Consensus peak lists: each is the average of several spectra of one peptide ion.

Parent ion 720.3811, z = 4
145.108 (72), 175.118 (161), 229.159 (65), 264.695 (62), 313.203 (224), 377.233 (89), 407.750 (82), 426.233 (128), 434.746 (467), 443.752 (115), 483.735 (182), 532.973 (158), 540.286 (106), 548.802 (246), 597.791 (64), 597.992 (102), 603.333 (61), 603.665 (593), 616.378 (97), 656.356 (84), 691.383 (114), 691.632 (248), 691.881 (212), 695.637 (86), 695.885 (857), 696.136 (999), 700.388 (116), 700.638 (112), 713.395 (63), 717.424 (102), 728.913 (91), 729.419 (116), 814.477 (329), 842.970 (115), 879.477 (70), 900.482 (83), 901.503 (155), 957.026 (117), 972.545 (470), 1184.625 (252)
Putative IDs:
1) (+144.10)-RRVS(+79.97)QDLDVEK(+144.10)PDASPTSLQLR - 99%
Mods: an iTRAQ 4-plex tag on the N-terminus, phosphorylation on S4 and an iTRAQ 4-plex tag on K11; Theoretical neutral mass: 2877.4953 Da; Intensity explained: 68%; Bonds covered: 12 of 21; From protein: SAM and SH3 domain-containing protein 1 (Sash1, P59808); Location: 80-101; Organism: Mus musculus; Residues whose order the peaks leave open: R1-R2, V3-D6, V9-E10, P12-D13, S18-L21
What each peak is:
145.108 72 cleaved tag
175.118 161 y1
229.159 65 b2^2
264.695 62 ?
313.203 224 b4-H3PO4^2
377.233 89 b5-H3PO4^2
407.750 82 ?
426.233 128 ?
434.746 467 b6-H3PO4^2
443.752 115 ?
483.735 182 b6^2
532.973 158 ?
540.286 106 ?
548.802 246 b8-H3PO4^2
597.791 64 b8^2
597.992 102 ?
603.333 61 ?
603.665 593 ?
616.378 97 y5
656.356 84 ?
691.383 114 ?
691.632 248 ?
691.881 212 ?
695.637 86 ?
695.885 857 prec-H3PO4^4
696.136 999 prec-H3PO4^4+i
700.388 116 ?
700.638 112 ?
713.395 63 ?
717.424 102 y6
728.913 91 y12^2
729.419 116 y12^2+i
814.477 329 y7
842.970 115 y14^2
879.477 70 ?
900.482 83 y15^2
901.503 155 y8
957.026 117 y16^2
972.545 470 y9
1184.625 252 y11

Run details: The sample under study is from Mus musculus. Peptide fragmentation: HCD.